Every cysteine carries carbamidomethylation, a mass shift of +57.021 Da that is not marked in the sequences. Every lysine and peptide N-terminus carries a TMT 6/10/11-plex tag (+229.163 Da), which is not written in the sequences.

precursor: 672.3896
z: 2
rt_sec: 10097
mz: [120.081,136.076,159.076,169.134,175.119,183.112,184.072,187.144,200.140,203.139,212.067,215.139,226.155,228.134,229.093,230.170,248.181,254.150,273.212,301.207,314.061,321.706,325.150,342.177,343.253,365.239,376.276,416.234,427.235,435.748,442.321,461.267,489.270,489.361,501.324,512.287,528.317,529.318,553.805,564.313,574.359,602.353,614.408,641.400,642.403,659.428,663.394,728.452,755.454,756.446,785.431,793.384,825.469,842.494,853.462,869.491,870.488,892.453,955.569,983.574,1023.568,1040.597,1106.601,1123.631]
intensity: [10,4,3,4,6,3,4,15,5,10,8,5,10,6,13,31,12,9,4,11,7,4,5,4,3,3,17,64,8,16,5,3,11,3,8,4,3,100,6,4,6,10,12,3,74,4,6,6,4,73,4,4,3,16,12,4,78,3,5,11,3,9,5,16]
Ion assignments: int. GT = 159.076, int. TI-CO = 187.144, int. IN-CO = 200.140, y2 = 203.139, int. TI = 215.139, int. IN = 228.134, int. NN = 229.093, tag ion = 230.170, a1 = 273.212, b1 = 301.207, int. INN = 342.177, b2 = 416.234, a3 = 501.324, b3 = 529.318, a4 = 614.408, b4 = 642.403, a5 = 728.452, b5 = 756.446, a6 = 842.494, b6-NH3 = 853.462, b6 = 870.488, b7 = 983.574, b8-NH3 = 1023.568, b8 = 1040.597, b9-H2O = 1123.631
Top candidate: ADLINNLGTIA (0.99)
Modified residues: only the fixed ones; Monoisotopic mass: 1342.7659 Da; Intensity explained: 72%; Cleavages seen: 9 of 10; Observed mass: 1342.765 Da; Order not shown by the fragments: I10-A11

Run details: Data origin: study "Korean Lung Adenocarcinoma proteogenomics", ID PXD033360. Sample organism: Homo sapiens. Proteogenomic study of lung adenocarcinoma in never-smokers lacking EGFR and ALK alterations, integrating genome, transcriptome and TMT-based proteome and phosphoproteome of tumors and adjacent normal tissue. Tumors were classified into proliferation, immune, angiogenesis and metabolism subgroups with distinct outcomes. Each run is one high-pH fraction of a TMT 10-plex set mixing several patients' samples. Experimental condition: material: lung tissue; clinical group: never-smoker lung adenocarcinoma without EGFR or ALK alteration; extract: tryptic peptides, high-pH reversed-phase fraction, global proteome; fraction: 6. The digest was prepared with trypsin. The spectra come from Q Exactive, and fragmentation was by HCD.